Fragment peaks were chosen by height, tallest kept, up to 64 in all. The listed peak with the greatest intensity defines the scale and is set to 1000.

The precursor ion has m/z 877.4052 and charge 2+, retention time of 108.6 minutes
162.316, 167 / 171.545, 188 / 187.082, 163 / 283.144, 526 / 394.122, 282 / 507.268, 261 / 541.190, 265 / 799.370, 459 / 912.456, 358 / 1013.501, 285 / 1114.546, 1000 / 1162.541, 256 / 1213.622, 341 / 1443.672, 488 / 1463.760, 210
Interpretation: FYDDVTTLYEGFQR, 99%
Chemical formula: C81H112N18O26
Mass error: -2.1 ppm
Bonds covered: 7 of 13
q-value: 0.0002
From protein: Long-chain-fatty-acid--CoA ligase 1 (ACSL1, P33121)
Protein positions: 85-98
Observed mass: 1752.796 Da
Specificity: one end was not made by the enzyme
Fragment matches:
162.316, 167 "unassigned" / 171.545, 188 "unassigned" / 187.082, 163 "unassigned" / 283.144, 526 "a2" / 394.122, 282 "internal YDD" / 507.268, 261 "y4" / 541.190, 265 "b4" / 799.370, 459 "y6" / 912.456, 358 "y7" / 1013.501, 285 "y8" / 1114.546, 1000 "y9" / 1162.541, 256 "unassigned" / 1213.622, 341 "y10" / 1443.672, 488 "y12" / 1463.760, 210 "unassigned"

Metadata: Organism of origin: Homo sapiens. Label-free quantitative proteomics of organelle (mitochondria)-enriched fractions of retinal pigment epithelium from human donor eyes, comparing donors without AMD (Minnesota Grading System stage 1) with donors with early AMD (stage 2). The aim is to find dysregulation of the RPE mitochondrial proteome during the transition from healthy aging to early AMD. Proteins were cut into peptides with trypsin. Which instrument? Orbitrap Fusion Lumos.